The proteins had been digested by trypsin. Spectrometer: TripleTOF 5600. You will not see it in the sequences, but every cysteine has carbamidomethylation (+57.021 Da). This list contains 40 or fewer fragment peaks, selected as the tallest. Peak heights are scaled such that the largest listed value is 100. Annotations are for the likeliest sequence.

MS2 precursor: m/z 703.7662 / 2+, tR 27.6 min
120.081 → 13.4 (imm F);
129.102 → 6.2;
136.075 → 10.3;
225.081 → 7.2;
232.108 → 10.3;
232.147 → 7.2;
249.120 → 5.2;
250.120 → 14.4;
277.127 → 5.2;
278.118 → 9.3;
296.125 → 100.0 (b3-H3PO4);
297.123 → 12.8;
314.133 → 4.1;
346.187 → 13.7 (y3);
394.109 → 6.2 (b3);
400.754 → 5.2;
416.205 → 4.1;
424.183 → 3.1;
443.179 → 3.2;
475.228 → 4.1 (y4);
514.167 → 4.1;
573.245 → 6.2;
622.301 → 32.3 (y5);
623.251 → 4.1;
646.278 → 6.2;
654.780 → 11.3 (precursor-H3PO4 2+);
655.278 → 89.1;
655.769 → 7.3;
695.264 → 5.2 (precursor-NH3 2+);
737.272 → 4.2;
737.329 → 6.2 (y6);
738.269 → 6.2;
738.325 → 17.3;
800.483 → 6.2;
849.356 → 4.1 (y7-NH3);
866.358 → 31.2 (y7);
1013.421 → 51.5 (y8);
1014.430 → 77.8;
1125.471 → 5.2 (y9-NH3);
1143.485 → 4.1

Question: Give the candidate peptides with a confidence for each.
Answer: S[+79.9663]PEFEDFENGR - 99%

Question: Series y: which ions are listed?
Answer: y3, y4, y5, y6, y7 and y8.

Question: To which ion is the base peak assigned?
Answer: m/z 296.125 is labelled b3-H3PO4, which refers to the first 3 residues (SPE), charge 1+ after loss of phosphoric acid.